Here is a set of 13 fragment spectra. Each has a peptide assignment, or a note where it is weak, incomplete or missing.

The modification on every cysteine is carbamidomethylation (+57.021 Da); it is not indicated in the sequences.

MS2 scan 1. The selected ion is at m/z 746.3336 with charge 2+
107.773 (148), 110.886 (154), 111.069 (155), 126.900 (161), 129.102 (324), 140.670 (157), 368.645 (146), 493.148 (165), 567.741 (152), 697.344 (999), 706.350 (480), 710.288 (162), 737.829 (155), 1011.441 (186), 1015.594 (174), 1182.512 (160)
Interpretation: unassigned

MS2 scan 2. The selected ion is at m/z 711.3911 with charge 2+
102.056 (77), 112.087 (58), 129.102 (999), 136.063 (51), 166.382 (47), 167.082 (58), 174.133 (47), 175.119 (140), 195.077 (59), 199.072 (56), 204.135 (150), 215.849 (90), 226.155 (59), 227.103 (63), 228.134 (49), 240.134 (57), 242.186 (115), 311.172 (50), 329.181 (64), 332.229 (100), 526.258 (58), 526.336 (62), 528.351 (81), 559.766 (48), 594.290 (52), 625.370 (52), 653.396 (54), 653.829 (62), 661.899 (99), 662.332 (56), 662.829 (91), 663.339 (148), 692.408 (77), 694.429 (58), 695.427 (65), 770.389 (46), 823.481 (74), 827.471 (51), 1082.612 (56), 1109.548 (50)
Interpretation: not identified

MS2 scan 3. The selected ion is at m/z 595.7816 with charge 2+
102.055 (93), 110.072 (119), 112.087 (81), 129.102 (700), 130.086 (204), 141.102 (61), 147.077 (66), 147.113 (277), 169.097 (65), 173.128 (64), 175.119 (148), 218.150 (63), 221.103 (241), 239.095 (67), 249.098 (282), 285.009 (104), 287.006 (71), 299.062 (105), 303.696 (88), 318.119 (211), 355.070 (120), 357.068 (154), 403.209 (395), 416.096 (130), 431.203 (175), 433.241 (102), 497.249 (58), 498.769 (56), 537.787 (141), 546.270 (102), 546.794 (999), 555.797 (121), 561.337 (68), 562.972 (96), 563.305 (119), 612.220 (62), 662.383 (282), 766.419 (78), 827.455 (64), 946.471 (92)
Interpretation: unknown

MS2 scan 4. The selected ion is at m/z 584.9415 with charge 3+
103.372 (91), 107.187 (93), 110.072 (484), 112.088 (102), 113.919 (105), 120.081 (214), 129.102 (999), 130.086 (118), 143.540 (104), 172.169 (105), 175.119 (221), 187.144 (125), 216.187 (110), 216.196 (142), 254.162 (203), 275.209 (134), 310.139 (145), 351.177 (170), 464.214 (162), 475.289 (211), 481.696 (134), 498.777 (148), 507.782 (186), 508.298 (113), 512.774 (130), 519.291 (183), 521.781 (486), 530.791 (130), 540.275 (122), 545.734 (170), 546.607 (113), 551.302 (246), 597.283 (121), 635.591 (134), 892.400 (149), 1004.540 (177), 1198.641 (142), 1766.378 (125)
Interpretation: no reliable match

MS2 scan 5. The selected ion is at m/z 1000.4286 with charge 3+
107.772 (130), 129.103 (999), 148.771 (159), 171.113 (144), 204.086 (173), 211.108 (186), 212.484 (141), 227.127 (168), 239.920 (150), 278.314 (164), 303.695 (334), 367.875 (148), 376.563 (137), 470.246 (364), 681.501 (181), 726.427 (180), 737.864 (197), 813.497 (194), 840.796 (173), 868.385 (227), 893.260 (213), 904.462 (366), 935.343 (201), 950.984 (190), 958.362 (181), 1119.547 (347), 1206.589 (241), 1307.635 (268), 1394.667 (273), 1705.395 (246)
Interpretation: no peptide assigned

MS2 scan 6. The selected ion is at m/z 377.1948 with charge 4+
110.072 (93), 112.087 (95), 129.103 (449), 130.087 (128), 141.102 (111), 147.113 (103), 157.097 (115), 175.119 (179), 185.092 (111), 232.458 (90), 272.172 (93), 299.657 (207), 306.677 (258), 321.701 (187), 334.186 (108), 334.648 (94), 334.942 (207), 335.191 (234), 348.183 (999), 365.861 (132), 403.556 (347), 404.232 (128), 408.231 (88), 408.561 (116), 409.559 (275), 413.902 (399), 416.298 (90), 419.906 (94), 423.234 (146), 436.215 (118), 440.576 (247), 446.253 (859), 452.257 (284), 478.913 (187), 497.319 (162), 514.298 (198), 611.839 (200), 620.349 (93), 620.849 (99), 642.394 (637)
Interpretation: unknown

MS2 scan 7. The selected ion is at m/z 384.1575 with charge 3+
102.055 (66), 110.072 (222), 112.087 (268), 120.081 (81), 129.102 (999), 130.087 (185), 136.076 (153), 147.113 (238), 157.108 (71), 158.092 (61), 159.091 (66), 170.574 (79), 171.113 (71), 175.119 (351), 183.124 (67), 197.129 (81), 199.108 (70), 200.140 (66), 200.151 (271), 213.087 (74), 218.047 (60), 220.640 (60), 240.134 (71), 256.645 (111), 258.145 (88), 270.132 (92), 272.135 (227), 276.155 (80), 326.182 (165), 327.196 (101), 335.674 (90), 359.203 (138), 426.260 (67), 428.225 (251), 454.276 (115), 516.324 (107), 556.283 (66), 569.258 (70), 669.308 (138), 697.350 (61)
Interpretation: none found

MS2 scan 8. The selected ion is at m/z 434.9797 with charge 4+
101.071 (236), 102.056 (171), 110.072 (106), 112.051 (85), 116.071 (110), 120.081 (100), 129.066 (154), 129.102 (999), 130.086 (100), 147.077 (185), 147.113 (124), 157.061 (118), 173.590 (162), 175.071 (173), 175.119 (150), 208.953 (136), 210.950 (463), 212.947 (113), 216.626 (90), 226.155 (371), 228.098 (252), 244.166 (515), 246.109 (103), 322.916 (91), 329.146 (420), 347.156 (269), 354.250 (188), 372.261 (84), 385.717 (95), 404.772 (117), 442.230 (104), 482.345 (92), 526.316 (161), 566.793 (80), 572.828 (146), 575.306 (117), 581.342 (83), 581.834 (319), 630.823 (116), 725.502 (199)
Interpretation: SSATIQNET[Phospho]PKKKPK (confidence 0.99)
Chemical formula: C71H126N21O27P
Precursor mass error: +1.6 ppm
Share of listed intensity explained: 69%
Bond coverage: 8 of 14
Protein's organism: Homo sapiens
Fragment annotation: 101.071 (immonium Q), 102.056 (immonium E), 129.102 (y1-18), 130.086 (y1-17), 147.077 (a2), 147.113 (y1), 157.061 (b2-18), 175.071 (b2), 226.155 (y2-18), 228.098 (b3-18), 244.166 (y2), 246.109 (b3), 329.146 (b4-18), 347.156 (b4), 354.250 (y3-18), 372.261 (y3), 404.772 (y7-98^2+), 442.230 (b5-18), 482.345 (y4-18), 526.316 (y9-98^2+), 566.793 (y9-17^2+), 575.306 (y9^2+), 630.823 (y10-17^2+), 725.502 (y6)

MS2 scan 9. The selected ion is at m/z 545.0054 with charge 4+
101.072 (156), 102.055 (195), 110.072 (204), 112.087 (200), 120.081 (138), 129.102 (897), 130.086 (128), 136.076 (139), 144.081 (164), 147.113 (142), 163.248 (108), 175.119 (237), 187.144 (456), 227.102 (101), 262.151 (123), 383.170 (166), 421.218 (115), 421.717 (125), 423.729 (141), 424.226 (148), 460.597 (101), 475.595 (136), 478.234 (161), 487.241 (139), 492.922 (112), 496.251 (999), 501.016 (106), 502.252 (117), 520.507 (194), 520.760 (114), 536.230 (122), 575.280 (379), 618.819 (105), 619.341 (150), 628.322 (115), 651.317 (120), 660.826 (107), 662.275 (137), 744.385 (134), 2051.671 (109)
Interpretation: not identified

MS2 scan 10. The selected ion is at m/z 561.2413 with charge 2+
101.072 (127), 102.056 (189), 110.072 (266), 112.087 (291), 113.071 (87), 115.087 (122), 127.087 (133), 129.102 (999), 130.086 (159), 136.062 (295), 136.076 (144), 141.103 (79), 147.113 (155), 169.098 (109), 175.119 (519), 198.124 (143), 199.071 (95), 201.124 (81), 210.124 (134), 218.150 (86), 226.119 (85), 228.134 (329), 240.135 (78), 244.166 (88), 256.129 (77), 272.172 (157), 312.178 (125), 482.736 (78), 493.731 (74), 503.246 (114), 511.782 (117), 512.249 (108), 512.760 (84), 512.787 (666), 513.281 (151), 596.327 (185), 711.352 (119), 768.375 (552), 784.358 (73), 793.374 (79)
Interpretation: not identified

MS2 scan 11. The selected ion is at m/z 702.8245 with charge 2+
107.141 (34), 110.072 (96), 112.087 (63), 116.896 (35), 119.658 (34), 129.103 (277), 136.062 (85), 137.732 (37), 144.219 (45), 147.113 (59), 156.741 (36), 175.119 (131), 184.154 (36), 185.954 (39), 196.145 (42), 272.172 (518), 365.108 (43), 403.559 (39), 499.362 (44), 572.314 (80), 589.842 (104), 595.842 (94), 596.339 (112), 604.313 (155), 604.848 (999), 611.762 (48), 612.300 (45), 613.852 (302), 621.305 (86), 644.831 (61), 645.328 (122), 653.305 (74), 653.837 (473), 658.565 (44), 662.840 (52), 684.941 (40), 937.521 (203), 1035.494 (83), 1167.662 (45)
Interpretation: no confident match

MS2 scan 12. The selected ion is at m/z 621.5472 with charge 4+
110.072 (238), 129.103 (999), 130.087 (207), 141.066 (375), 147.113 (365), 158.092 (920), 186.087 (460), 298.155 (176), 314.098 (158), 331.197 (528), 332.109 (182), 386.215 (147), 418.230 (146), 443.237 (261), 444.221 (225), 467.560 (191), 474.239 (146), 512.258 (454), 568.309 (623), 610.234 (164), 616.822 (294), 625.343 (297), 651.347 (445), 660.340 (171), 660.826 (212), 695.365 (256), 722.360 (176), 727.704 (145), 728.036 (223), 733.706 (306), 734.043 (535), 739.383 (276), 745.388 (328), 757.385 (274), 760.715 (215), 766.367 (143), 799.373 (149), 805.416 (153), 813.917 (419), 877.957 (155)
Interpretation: no confident match

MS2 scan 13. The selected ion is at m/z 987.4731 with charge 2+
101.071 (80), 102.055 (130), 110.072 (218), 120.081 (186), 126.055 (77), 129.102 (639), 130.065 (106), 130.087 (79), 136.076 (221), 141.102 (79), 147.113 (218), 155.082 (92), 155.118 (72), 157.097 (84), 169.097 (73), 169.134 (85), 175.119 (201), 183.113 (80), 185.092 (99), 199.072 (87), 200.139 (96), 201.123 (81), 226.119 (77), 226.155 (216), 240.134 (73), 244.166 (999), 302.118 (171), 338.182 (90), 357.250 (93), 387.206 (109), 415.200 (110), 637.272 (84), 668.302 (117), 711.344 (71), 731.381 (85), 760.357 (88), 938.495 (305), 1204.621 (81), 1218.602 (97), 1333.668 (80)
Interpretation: TMS[Phospho]IKESSSLECIAIPK (confidence 0.60) or T[Phospho]MSIKESSSLECIAIPK (confidence 0.35)
Same sequence; the site is what is uncertain.
Protein's organism: Homo sapiens
Fragment annotation under the best match: 102.055 (immonium E), 129.102 (y1-18), 130.087 (y1-17), 147.113 (y1), 183.113 (internal SL-18), 201.123 (internal SL), 226.155 (y2-18), 244.166 (y2), 302.118 (b3-98), 357.250 (y3), 415.200 (b4-98), 637.272 (b11^2+), 668.302 (b12-98^2+), 731.381 (y13^2+), 760.357 (b14-98^2+), 1204.621 (y11), 1333.668 (y12)

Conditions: Species of origin: Homo sapiens. Acquired on Q Exactive HF.